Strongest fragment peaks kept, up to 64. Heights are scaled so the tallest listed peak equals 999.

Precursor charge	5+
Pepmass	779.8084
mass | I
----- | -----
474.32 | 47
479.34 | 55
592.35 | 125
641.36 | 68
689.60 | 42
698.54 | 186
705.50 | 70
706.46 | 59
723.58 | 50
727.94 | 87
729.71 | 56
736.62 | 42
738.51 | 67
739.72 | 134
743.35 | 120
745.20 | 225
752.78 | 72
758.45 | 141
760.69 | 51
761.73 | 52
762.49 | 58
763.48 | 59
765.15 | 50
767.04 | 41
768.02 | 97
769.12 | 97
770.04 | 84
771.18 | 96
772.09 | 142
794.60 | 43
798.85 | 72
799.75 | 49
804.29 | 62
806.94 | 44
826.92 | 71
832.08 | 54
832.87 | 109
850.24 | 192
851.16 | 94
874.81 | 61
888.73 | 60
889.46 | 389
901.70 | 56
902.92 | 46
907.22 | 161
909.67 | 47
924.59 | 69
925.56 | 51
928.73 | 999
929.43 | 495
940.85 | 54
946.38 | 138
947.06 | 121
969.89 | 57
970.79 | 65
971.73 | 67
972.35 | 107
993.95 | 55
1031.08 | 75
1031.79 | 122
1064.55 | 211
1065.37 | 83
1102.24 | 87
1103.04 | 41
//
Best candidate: LASAGVAGEVKPLVGKPGETVVHEAHEQNADVILC(cam)GSR - 90%
Modified residues: carbamidomethylation on C35
Monoisotopic mass: 3894.0058 Da
Mass error: -0.0 ppm
Share of listed intensity explained: 13%
Precursor neutral mass: 3894.006 Da
Assignments: 1064.55 b32+++; 850.24 y15++; 739.72 b16++; 592.35 y5; 1102.24 b33+++; 705.50 y6; 804.29 y7; 479.34 y4

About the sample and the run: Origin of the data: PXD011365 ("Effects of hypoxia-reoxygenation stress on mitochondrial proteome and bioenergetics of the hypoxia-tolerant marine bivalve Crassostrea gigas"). Species: Magallana gigas. The study asks how hypoxia-reoxygenation stress changes mitochondrial function and the mitochondrial proteome and phosphoproteome of the hypoxia-tolerant Pacific oyster. Gill mitochondria from oysters exposed to normoxia (control), 24 h hypoxia, or hypoxia followed by 1 h reoxygenation were analysed. Total mitochondrial proteome (n=3 per condition) and phosphoprotein-enriched fractions (n=5 per condition) were measured. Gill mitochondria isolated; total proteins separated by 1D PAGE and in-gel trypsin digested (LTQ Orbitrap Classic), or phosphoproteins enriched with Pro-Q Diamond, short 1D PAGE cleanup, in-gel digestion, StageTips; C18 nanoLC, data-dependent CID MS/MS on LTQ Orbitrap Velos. Recorded for this sample: material: gill mitochondria; extract: phosphoprotein-enriched mitochondrial proteins. Protease for the digest: trypsin. Fragment masses are of low resolution, good to about 0.5 m/z.